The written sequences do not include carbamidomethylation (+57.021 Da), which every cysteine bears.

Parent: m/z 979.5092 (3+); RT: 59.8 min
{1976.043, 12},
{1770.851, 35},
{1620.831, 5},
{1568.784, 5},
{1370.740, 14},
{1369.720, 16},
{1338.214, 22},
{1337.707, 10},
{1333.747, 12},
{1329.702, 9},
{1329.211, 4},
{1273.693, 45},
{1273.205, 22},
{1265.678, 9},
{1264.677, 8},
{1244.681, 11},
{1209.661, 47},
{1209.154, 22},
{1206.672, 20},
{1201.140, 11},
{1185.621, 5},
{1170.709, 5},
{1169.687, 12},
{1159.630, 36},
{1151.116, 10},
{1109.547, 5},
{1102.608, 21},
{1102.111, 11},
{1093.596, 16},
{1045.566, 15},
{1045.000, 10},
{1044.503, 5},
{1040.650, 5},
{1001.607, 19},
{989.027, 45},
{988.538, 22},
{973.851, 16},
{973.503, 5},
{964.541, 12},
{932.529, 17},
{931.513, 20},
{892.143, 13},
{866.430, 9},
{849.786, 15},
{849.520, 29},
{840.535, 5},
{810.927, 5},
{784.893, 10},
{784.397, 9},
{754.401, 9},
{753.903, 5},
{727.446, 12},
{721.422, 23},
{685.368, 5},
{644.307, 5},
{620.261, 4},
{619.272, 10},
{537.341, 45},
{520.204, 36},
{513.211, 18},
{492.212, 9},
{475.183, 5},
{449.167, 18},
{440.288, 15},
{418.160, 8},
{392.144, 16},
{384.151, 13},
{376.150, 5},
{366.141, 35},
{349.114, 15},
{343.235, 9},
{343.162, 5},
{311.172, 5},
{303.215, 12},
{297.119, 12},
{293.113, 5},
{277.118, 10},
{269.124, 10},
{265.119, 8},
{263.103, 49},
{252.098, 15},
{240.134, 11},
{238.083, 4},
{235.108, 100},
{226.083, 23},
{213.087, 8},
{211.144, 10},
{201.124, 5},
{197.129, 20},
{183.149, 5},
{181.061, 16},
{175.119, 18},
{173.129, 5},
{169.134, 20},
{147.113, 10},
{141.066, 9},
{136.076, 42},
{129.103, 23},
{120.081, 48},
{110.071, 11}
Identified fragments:
* 110.071 = imm(H)
* 120.081 = imm(F)
* 129.103 = y1-H2O
* 136.076 = imm(Y)
* 147.113 = y1
* 169.134 = internal PV-CO
* 197.129 = internal PV
* 235.108 = a2
* 263.103 = b2
* 277.118 = internal FE
* 343.162 = internal GAVD
* 343.235 = y3
* 392.144 = b3
* 440.288 = y4
* 449.167 = b4
* 492.212 = a5
* 520.204 = b5
* 537.341 = y5
* 619.272 = b6
* 685.368 = y12(2+)
* 721.422 = y7
* 753.903 = y13(2+)
* 784.397 = b14(2+)
* 784.893 = b14(2+) iso1
* 810.927 = y14(2+)
* 849.520 = y8
* 892.143 = y24(3+)
* 931.513 = y16(2+)
* 964.541 = y9
* 973.503 = precursor-H2O(3+)
* 989.027 = y17(2+)
* 1044.503 = b18(2+)
* 1045.000 = b18(2+) iso1
* 1045.566 = y18(2+)
* 1093.596 = y10
* 1102.111 = y19(2+)
* 1102.608 = y19(2+) iso1
* 1151.116 = y20-NH3(2+)
* 1159.630 = y20(2+)
* 1206.672 = y11
* 1209.154 = y21(2+)
* 1209.661 = y21(2+) iso1
* 1244.681 = y22(2+)
* 1264.677 = y23-NH3(2+)
* 1273.205 = y23(2+)
* 1329.211 = y24-NH3(2+)
* 1329.702 = y24-NH3(2+) iso1
* 1337.707 = y24(2+)
* 1338.214 = y24(2+) iso1
* 1369.720 = y12
* 1620.831 = y14
Leading candidate: DFEGAVDLLDKLNHYLEDKPSPPPVK [0.99]
PTMs: none
Elemental formula: C134H206N32O42
Intensity explained: 63%
Protein: Exocyst complex component 8 (EXOC8, Q8IYI6)
Protein's organism: Homo sapiens
Precursor neutral mass: 2935.506 Da
Stretches of unproven order: D1-F2, K11-L12, P20-S21, P24-V25

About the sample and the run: The sample analysed here came from Homo sapiens. Enzyme used for proteolysis: trypsin. The data were collected using HCD fragmentation.